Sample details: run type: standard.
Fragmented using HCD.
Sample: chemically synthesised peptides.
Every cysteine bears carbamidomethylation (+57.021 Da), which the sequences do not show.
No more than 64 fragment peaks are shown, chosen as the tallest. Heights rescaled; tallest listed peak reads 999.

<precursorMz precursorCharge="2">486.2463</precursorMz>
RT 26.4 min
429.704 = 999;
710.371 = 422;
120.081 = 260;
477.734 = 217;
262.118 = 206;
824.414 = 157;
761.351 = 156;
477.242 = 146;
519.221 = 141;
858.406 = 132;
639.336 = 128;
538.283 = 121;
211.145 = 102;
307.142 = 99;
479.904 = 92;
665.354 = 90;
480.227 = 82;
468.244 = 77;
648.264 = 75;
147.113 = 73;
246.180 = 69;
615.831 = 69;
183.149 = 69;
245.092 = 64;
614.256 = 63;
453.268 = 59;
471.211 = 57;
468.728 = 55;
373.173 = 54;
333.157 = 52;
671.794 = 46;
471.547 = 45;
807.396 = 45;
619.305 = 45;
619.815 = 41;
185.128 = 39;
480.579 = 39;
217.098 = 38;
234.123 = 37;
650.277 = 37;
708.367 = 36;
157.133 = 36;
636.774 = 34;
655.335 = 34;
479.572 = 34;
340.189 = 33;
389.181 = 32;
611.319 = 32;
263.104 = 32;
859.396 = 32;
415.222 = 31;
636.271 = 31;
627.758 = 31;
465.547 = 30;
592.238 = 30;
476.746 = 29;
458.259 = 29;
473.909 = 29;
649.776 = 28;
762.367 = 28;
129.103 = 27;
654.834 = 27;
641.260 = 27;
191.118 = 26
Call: IPLEPDCK
Assignment confidence: confident, 99%
Modified residues: only the fixed ones | Formula: C42H70N10O14S | Calculated mass: 970.4794 Da | Error: -1.4 ppm | Intensity explained: 44% | Bonds covered: 6 of 7 | Precursor neutral mass: 970.478 Da | Residues the ladder does not order: P5-D6
Annotated peaks:
129.103 → y1-H2O
147.113 → y1
183.149 → a2
211.145 → b2
307.142 → y2
340.189 → internal PLE
429.704 → y7++
453.268 → b4
477.242 → prec-H2O++
477.734 → prec-NH3++
519.221 → y4
648.264 → y5
665.354 → b6
761.351 → y6
858.406 → y7